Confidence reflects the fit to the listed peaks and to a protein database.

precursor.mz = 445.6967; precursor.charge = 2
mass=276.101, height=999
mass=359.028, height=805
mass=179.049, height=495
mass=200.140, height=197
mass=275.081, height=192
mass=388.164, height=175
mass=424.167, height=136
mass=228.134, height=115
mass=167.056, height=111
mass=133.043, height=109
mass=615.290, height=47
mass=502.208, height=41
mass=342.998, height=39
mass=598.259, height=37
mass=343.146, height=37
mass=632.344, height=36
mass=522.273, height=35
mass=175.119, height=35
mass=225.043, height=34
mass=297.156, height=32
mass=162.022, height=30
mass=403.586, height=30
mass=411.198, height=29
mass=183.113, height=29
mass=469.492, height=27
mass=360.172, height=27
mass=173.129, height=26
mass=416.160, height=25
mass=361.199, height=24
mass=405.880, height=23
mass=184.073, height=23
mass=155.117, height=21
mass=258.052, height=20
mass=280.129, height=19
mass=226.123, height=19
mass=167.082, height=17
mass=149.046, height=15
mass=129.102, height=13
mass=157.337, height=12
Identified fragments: 133.043 -> imm C(cam); 179.049 -> y1; 200.140 -> a2; 228.134 -> b2; 275.081 -> C(+57.02)N internal; 276.101 -> y2; 360.172 -> a3; 388.164 -> b3; 502.208 -> b4; 615.290 -> b5
Best hit: NLC(+57.02)NIPC(+57.02), 95%
Calculated mass: 889.3786 Da; Precursor error: +0.3 ppm; Share of listed intensity explained: 58%; Bonds covered: 5 of 6; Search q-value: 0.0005; Taxon: Gallus gallus; Measured neutral mass: 889.379 Da; Residues the ladder does not order: N1-L2

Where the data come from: Species listed for the study: Homo sapiens and Mus musculus. Protein cleavage by trypsin. Note that the instrument was Q Exactive.